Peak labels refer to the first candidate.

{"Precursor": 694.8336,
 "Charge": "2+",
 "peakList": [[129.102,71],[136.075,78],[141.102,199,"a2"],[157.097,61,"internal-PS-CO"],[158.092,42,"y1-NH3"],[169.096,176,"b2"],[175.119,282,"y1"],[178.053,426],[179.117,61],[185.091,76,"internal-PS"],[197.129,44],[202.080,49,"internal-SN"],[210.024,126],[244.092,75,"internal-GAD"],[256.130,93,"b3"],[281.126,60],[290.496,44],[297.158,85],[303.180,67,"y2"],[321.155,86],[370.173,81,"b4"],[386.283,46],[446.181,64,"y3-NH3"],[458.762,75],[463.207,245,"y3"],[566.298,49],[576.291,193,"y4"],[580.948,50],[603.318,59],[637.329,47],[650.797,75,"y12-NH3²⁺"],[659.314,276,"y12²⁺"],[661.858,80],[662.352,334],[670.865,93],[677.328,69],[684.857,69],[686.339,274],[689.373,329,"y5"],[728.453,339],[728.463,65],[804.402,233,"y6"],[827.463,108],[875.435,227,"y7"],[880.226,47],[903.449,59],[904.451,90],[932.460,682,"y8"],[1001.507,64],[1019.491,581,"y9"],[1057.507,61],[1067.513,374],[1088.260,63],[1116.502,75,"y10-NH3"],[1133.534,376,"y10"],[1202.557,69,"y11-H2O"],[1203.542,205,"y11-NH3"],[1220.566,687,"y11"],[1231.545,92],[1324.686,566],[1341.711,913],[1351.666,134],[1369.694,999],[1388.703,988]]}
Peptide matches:
1. APSNSGADLLC(cam)QR: very high
Precursor error: +0.9 ppm
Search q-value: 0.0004
Organism: Mus musculus
Precursor neutral mass: 1387.653 Da
Peptide ends: one end was not made by the enzyme

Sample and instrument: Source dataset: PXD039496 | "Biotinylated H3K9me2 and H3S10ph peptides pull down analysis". Derived from Mus musculus. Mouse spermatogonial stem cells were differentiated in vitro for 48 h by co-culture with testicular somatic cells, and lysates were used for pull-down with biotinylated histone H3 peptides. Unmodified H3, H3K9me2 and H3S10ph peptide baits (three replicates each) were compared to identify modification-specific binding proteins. Peptides were produced with trypsin as the protease. MS used: Orbitrap Fusion Lumos. Peaks come from MaxQuant's processed lists, in which most multiply charged fragments are given as 1+.